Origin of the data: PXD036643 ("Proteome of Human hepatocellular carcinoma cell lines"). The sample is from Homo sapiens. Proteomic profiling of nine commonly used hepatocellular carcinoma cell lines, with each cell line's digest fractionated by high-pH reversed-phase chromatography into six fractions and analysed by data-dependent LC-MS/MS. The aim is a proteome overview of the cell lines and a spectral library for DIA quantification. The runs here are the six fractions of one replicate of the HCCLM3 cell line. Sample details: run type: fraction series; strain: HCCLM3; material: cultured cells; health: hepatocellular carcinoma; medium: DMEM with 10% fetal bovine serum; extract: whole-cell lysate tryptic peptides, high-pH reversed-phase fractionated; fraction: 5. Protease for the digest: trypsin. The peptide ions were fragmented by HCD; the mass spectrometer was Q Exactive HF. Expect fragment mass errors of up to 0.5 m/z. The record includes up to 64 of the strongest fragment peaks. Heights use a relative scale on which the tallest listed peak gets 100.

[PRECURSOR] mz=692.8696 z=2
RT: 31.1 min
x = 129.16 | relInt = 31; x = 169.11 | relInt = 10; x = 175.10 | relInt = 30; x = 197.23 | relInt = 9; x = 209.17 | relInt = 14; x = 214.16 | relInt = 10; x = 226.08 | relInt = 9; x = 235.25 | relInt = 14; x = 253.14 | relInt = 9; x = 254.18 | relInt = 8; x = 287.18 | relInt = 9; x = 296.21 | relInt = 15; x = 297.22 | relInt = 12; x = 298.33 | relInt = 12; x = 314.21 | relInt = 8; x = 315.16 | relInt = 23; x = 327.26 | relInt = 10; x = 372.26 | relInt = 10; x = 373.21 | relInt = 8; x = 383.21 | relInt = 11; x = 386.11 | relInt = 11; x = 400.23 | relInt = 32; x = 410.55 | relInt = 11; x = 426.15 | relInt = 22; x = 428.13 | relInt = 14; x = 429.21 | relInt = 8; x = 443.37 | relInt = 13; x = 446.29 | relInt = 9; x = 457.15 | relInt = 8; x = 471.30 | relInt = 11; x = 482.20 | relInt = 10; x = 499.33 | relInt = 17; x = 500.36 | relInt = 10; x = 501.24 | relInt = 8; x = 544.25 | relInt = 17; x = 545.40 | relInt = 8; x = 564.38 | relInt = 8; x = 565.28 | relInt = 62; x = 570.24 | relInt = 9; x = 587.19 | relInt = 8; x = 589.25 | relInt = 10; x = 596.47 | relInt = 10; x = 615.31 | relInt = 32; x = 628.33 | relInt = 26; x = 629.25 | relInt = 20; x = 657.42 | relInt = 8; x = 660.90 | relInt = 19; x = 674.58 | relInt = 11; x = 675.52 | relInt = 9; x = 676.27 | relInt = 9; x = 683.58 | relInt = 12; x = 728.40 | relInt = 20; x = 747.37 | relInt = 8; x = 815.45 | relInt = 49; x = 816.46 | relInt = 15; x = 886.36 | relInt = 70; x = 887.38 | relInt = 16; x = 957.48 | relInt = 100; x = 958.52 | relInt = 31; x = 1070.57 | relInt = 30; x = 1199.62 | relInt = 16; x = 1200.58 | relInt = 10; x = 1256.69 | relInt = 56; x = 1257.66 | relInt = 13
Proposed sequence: KGKEPGM(ox)ALPQGR - 95%
Mods: oxidation on M7
Calculated mass: 1383.7293 Da
Precursor error: -3.3 ppm
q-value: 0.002
Fragment annotation: 169.11 b2-NH3, 175.10 y1, 214.16 y2-H2O, 296.21 b3-H2O, 314.21 b3, 426.15 b4-NH3, 443.37 b4, 457.15 y4, 570.24 y5, 815.45 b8, 816.46 b8 M+1, 1199.62 y11, 1200.58 y11 M+1, 1256.69 y12, 1257.66 y12 M+1